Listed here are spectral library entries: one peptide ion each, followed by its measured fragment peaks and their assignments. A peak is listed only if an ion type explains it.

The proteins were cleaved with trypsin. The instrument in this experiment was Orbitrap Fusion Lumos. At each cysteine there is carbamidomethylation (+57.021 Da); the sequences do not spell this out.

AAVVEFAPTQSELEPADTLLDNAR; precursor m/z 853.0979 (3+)
MZ 169.097 INT 3 [int(AP)]
MZ 171.112 INT 3 [int(AV)]
MZ 175.119 INT 6 [y1]
MZ 187.144 INT 2 [int(TL-28)]
MZ 197.128 INT 7 [int(TL-18)]
MZ 199.107 INT 3 [int(PT)]
MZ 215.139 INT 4 [int(TL)]
MZ 227.103 INT 3 [int(EP)]
MZ 229.119 INT 4 [int(VE)]
MZ 242.150 INT 14 [b3]
MZ 284.125 INT 5 [int(PAD)]
MZ 309.156 INT 6 [int(PTQ-18)]
MZ 327.166 INT 6 [int(PTQ)]
MZ 341.218 INT 3 [b4]
MZ 360.199 INT 14 [y3]
MZ 414.198 INT 4 [int(PTQS)]
MZ 447.222 INT 3 [int(VEFA)]
MZ 470.262 INT 4 [b5]
MZ 475.227 INT 8 [y4]
MZ 588.309 INT 17 [y5]
MZ 617.329 INT 6 [b6]
MZ 656.325 INT 5 [int(PTQSEL)]
MZ 688.361 INT 5 [b7]
MZ 701.393 INT 7 [y6]
MZ 802.441 INT 27 [y7]
MZ 917.465 INT 19 [y8]
MZ 988.504 INT 18 [y9]
MZ 1067.546 INT 5 [y10-18]
MZ 1085.563 INT 100 [y10]
MZ 1196.592 INT 6 [y11-18]
MZ 1214.607 INT 10 [y11]
MZ 1327.682 INT 10 [y12]
MZ 1543.764 INT 7 [y14]
Reliability: very strong, 99%

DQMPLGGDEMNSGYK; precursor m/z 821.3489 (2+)
MZ 147.113 INT 6 [y1]
MZ 183.149 INT 29 [int(PL-28)]
MZ 211.144 INT 12 [int(PL)]
MZ 216.098 INT 10 [a2]
MZ 226.083 INT 10 [b2-18]
MZ 227.067 INT 22 [b2-17]
MZ 244.093 INT 100 [b2]
MZ 268.166 INT 4 [int(PLG)]
MZ 310.177 INT 6 [y2]
MZ 342.187 INT 4 [int(MPL)]
MZ 367.198 INT 10 [y3]
MZ 375.135 INT 5 [b3]
MZ 440.216 INT 11 [int(PLGGD)]
MZ 454.230 INT 19 [y4]
MZ 455.161 INT 3 [b4-17]
MZ 551.249 INT 7 [y5-17]
MZ 568.274 INT 14 [y5]
MZ 682.282 INT 3 [b7-17]
MZ 699.316 INT 13 [b7]
MZ 810.353 INT 3 [y7-18]
MZ 814.342 INT 5 [b8]
MZ 828.358 INT 18 [y7]
MZ 943.383 INT 8 [b9]
MZ 1000.410 INT 21 [y9]
MZ 1039.417 INT 4 [y10-18]
MZ 1040.407 INT 8 [y10-17]
MZ 1057.428 INT 89 [y10]
MZ 1170.516 INT 44 [y11]
MZ 1249.544 INT 9 [y12-18]
MZ 1267.572 INT 92 [y12]
Reliability: very strong, 99%

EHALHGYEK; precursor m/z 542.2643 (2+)
MZ 129.102 INT 100 [y1-18]
MZ 130.086 INT 55 [y1-17]
MZ 136.075 INT 27 [immonium Y]
MZ 147.113 INT 92 [y1]
MZ 239.114 INT 14 [a2]
MZ 249.098 INT 35 [b2-18]
MZ 258.146 INT 18 [y2-18]
MZ 267.109 INT 36 [b2]
MZ 320.135 INT 23 [b3-18]
MZ 338.148 INT 14 [b3]
MZ 496.240 INT 22 [y4]
MZ 633.301 INT 32 [y5]
MZ 645.312 INT 67 [b6]
MZ 746.383 INT 22 [y6]
MZ 817.422 INT 47 [y7]
MZ 954.486 INT 24 [y8]
Reliability: very strong, 99%

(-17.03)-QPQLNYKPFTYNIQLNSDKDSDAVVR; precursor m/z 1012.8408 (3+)
MZ 175.119 INT 11 [y1]
MZ 200.139 INT 6 [int(LN-28)]
MZ 209.092 INT 5 [b2]
MZ 228.134 INT 6 [int(LN)]
MZ 242.150 INT 5 [int(QL)]
MZ 250.119 INT 5 [int(NY-28)]
MZ 278.113 INT 10 [int(NY)]
MZ 328.165 INT 4 [int(PFT-18)]
MZ 337.150 INT 100 [b3]
MZ 346.176 INT 13 [int(PFT)]
MZ 356.193 INT 9 [int(QLN)]
MZ 379.161 INT 5 [int(TYN)]
MZ 422.239 INT 13 [a4]
MZ 444.293 INT 43 [y4]
MZ 450.234 INT 17 [b4]
MZ 519.257 INT 11 [int(QLNY)]
MZ 559.320 INT 4 [y5]
MZ 564.277 INT 22 [b5]
MZ 623.282 INT 12 [int(PFTYN)]
MZ 715.349 INT 5 [y13-17^2]
MZ 727.341 INT 45 [b6]
MZ 736.366 INT 11 [int(PFTYNI)]
MZ 838.409 INT 5 [b7-17]
MZ 952.481 INT 6 [b8]
MZ 1099.551 INT 6 [b9]
MZ 1182.594 INT 10 [b10-18]
MZ 1183.583 INT 9 [b10-17]
MZ 1200.601 INT 7 [b10]
MZ 1318.655 INT 66 [y12]
MZ 1428.709 INT 8 [y13-18]
MZ 1429.698 INT 28 [y13-17]
MZ 1446.714 INT 46 [y13]
MZ 1477.712 INT 27 [b12]
MZ 1559.801 INT 14 [y14]
MZ 1590.807 INT 8 [b13]
MZ 1673.844 INT 14 [y15]
MZ 1836.910 INT 5 [y16]
MZ 2164.064 INT 11 [y19-18]
MZ 2293.137 INT 4 [y20-17]
Reliability: very strong, 98%